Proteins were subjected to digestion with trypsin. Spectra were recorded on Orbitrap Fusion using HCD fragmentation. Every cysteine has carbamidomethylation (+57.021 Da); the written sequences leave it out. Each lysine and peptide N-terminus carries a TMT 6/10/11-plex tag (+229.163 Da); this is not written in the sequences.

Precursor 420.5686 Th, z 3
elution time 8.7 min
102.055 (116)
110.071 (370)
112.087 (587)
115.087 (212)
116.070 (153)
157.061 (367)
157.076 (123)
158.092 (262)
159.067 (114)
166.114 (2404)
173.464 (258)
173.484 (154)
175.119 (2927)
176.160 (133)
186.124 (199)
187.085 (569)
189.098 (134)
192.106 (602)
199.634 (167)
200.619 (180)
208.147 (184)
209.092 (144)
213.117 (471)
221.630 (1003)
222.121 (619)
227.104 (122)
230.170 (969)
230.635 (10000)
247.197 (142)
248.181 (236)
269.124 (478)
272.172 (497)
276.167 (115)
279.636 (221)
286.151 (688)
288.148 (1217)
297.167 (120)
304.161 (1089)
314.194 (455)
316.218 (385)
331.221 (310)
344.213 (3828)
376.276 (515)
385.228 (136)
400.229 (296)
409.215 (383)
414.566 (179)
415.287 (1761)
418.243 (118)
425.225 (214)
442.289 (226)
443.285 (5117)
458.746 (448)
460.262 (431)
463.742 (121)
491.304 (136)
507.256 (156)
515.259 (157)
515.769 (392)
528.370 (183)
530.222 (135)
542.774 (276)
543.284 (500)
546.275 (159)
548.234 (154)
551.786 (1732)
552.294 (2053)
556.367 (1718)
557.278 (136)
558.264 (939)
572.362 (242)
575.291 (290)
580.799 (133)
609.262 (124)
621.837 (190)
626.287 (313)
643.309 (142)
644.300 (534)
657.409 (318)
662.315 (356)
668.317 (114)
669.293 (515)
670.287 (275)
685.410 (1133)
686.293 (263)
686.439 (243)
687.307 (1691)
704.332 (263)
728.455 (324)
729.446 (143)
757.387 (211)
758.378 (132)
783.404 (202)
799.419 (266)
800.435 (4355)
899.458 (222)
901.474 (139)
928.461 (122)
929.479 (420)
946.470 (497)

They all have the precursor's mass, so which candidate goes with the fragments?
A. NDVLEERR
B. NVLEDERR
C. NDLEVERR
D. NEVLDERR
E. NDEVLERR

Choice B, NVLEDERR.

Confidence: high
Explained peaks:
230.635  y3(2+)
443.285  b2
800.435  b5
344.213  b1
175.119  y1
166.114  y2(2+)
415.287  a2
556.367  b3
687.307  y5-17
288.148  y4(2+)
685.410  b4
221.630  y3-18(2+)
230.170  intact tag
558.264  y4-17
286.151  ER internal
222.121  y3-17(2+)
112.087  immonium R-17
314.194  y2-17
458.746  y7(2+)
460.262  y3
929.479  b6
316.218  a1
409.215  y6(2+)
331.221  y2
575.291  y4
704.332  y5
158.092  y1-17
899.458  y7-17
279.636  y4-17(2+)
783.404  b5-17
528.370  a3
414.566  precursor-18(3+)
557.278  y4-18
530.222  EDER internal
102.055  immonium E